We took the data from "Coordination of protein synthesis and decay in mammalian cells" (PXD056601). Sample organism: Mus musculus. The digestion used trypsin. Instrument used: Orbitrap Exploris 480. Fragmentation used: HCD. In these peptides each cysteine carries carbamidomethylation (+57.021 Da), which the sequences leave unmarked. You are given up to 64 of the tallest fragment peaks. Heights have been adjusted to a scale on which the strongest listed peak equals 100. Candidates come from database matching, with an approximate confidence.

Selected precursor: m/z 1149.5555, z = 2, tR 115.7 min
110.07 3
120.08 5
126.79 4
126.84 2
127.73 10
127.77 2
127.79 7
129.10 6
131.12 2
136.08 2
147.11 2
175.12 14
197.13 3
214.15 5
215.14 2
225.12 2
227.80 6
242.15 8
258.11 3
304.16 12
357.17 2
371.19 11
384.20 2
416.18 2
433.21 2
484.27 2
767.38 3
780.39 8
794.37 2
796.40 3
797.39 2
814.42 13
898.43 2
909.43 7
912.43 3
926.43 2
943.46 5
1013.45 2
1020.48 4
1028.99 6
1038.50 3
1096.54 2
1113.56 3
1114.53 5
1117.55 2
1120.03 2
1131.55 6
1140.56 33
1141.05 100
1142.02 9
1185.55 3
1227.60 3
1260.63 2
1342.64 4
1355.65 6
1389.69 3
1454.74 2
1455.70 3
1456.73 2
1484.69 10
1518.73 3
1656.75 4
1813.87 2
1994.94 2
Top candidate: QLPFRGDEGIFEESFIEER
Conf.: 99%
Formula: C103H152N26O34; Calculated mass: 2297.0964 Da; Bond coverage: 11 of 18; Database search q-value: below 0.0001; Observed mass: 2297.096 Da; Stretches of unproven order: Q1-L2, P3-R5, G6-D7, G9-I10, S14-I16
Fragment ions:
  120.08 imm(F)
  175.12 y1
  214.15 a2
  225.12 b2-17
  242.15 b2
  304.16 y2
  416.18 y3-17
  433.21 y3
  780.39 y6
  794.37 b14-18^2
  796.40 b7-18
  797.39 b7-17
  814.42 b7
  898.43 y15-17^2
  909.43 y7
  926.43 b8-17
  943.46 b8
  1020.48 y8-18
  1028.99 y17^2
  1096.54 b10-17
  1113.56 b10
  1140.56 p-18^2
  1141.05 p-17^2
  1185.55 y9
  1260.63 b11
  1355.65 y11
  1389.69 b12
  1484.69 y12
  1518.73 b13
  1656.75 y14
  1994.94 b17